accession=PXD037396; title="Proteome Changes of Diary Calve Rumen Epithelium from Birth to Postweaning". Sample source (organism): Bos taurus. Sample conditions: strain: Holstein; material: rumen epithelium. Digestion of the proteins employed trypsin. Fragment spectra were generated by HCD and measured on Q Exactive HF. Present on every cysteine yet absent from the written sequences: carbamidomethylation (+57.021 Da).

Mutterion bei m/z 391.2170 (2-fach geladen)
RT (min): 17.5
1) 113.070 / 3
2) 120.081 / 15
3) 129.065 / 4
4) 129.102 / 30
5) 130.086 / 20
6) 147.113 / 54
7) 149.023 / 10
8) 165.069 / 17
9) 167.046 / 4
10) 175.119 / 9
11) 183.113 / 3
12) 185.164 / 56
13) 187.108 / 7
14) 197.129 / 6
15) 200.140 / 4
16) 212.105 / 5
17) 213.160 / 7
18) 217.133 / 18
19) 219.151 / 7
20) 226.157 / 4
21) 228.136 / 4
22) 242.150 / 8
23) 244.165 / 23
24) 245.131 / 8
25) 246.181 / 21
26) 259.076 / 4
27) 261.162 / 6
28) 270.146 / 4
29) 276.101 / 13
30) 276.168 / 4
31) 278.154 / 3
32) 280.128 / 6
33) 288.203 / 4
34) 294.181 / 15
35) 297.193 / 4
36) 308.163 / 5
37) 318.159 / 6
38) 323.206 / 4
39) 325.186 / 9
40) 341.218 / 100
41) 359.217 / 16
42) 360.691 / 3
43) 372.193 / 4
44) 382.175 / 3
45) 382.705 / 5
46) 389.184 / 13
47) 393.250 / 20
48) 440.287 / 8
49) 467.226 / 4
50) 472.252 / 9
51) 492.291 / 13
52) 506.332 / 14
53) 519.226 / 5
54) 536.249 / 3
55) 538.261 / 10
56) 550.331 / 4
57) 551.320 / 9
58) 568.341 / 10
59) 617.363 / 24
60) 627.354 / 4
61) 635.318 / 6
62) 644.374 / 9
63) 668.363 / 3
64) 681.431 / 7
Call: LMSGVFK - 70% or another sequence or form - 30%
Interpreted peaks:
imm F	120.081
y1-H2O	129.102
y1-NH3	130.086
y1	147.113
a2	217.133
b2	245.131
int. MSG	276.101
y2-H2O	276.168
y2	294.181
p-NH3^2	382.705
b4	389.184
y3	393.250
b6	635.318
Looks chimeric with: VIQVPPK (2+, m/z 390.75): b2 213.160, y2 244.165, b3 341.218, b4 440.287, y5 568.341, y6 681.431